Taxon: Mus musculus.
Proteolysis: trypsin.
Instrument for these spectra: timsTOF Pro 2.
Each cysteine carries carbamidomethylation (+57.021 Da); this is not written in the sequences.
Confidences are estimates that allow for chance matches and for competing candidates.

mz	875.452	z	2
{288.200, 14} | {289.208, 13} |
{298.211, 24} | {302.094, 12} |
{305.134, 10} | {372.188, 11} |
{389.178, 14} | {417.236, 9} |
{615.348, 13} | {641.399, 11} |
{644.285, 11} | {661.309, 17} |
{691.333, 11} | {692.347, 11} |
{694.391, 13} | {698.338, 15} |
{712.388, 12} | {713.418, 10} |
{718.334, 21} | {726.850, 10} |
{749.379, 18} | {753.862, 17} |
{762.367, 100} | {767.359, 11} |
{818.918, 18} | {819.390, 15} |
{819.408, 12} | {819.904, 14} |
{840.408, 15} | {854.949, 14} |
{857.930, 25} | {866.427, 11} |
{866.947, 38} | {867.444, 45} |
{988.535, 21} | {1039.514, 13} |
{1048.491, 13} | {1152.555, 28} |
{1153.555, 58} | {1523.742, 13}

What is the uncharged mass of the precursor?
1748.889 Da [(m/z − 1.00728) × 2].

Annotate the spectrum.
- y2 +LR, 288.200
- y5 +EDE, 661.309
- y6 +T, 762.367
- y9 +NYI, 1152.555
- y11++ +DK, 698.338
- y12++ +G, 726.850
- y13 +A, 1523.742
- y14++ +L, 818.918
- b3 +ILA, 298.211
- b7, 712.388
- b9 +YI, 988.535
- y5-NH3, 644.285
- y12-NH3++, 718.334
- y13-NH3++, 753.862
- b7-H2O, 694.391
- precursor-NH3++, 866.947
- internal-AGDK, 372.188
- precursor-NH3++ isotope, 867.444

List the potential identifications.
ILAGDKNYITEDELR
Certainty: confident, 99%
Could also be: none